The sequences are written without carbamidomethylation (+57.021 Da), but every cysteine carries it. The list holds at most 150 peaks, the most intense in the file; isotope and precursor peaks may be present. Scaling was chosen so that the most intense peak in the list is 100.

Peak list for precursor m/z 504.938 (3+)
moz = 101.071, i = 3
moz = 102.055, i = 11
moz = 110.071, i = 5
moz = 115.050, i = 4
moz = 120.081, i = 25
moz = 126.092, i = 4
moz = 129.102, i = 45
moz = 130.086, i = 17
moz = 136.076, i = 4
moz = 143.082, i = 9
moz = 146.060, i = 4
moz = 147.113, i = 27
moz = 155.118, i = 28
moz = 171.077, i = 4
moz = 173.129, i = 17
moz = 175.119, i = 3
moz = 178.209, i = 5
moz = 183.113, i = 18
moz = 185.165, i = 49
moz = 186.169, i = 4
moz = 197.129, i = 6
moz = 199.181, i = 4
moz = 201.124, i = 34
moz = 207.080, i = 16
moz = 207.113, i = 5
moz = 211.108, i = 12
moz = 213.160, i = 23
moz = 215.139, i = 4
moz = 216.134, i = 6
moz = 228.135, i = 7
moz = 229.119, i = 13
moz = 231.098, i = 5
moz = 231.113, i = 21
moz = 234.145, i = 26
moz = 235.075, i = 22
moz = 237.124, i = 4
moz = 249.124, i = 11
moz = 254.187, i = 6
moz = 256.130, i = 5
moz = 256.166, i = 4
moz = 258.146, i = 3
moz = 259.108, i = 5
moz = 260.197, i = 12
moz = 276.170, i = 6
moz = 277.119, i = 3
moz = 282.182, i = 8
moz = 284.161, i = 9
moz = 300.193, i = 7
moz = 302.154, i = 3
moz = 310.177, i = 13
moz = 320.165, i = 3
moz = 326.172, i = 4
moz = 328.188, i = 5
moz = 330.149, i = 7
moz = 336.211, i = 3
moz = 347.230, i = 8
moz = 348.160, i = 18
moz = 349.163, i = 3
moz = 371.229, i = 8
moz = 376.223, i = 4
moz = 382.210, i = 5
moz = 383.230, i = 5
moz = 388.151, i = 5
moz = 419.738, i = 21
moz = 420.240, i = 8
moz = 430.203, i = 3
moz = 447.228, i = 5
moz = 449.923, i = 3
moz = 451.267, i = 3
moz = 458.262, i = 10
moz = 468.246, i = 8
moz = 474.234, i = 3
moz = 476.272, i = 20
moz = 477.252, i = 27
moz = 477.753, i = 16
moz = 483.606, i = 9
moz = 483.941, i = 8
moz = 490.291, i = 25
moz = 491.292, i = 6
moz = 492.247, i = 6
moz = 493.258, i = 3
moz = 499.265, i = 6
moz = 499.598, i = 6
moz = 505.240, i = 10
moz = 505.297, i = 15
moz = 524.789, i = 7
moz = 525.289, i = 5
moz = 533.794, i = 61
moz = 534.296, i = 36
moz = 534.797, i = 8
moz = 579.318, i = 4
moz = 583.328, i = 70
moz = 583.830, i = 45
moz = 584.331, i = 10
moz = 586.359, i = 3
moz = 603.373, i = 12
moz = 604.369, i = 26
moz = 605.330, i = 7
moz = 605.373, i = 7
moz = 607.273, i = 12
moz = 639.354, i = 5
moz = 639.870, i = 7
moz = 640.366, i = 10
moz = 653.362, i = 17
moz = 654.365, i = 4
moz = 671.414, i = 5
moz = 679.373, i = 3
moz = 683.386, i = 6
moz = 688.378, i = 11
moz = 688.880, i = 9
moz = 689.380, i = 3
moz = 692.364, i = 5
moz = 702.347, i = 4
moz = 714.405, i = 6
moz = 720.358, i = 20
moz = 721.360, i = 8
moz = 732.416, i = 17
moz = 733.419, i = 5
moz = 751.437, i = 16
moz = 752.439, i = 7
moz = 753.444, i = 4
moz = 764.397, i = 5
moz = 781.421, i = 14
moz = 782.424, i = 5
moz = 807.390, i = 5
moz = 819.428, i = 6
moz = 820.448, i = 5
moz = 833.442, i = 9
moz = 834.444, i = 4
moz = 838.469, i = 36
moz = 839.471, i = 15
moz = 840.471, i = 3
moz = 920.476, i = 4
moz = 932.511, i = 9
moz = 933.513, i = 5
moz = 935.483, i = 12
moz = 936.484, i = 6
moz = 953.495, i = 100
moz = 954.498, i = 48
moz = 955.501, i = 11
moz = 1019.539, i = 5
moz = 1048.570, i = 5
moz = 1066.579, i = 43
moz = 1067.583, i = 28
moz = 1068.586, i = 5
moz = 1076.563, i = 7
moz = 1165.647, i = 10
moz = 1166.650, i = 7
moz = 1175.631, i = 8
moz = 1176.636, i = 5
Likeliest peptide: M[+15.9949]SIVIDSFKEISK - secure
Observed mass: 1511.792 Da
Marked peaks:
  953.50 y8
  583.33 y10++
  533.79 y9++
  185.17 internal IV-CO
  954.50 y8 M+1
  129.10 y1-H2O
  583.83 y10++ M+1
  1066.58 y9
  534.30 y9++ M+1
  838.47 y7
  201.12 internal SI
  1067.58 y9 M+1
  147.11 y1
  477.25 y8++
  604.37 y5
  234.15 y2
  120.08 imm. F
  213.16 internal IV
  235.08 b2
  419.74 y7++
  476.27 y4
  183.11 internal SI-H2O
  348.16 b3
  173.13 internal SI-CO
  130.09 y1-NH3
  207.08 a2
  477.75 y8++ M+1
  751.44 y6
  839.47 y7 M+1
  229.12 internal ID
  935.48 y8-H2O
  102.06 imm. E
  955.50 y8 M+2
  584.33 y10++ M+2
  1165.65 y10
  640.37 y11++ M+1
  458.26 y4-H2O
  483.61 precursor-CH4SO+++
  284.16 b3-CH4SO
  371.23 internal KEI
  347.23 y3
  282.18 internal SIV-H2O
  420.24 y7++ M+1
  483.94 precursor-CH4SO+++ M+1
  468.25 y8-H2O++
  534.80 y9++ M+2
  300.19 internal SIV
  1166.65 y10 M+1
  639.87 y11++
  752.44 y6 M+1
  330.15 b3-H2O
  524.79 y9-H2O++
  605.37 y5 M+1
  499.27 precursor-NH3+++
  499.60 precursor-NH3+++ M+1
  276.17 internal FK
  216.13 y2-H2O
  683.39 y12++
  936.48 y8-H2O M+1
  492.25 internal SFKE
  1068.59 y9 M+2
  1048.57 y9-H2O
  328.19 internal VID
  525.29 y9-H2O++ M+1
  447.23 b4
  383.23 b4-CH4SO
  753.44 y6 M+2
  171.08 b2-CH4SO
  376.22 y6++
  186.17 internal IV-CO M+1
  349.16 b3 M+1
  840.47 y7 M+2
  586.36 y5-H2O
  258.15 internal KE
  493.26 internal SFKE M+1
  320.17 a3

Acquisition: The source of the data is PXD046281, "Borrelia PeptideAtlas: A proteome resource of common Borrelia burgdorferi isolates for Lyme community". Source organism: Borreliella burgdorferi. The sample: run type: fraction series; strain: B31-5A4; extract: total proteome, high pH reversed-phase fractionation; fraction: fraction 8.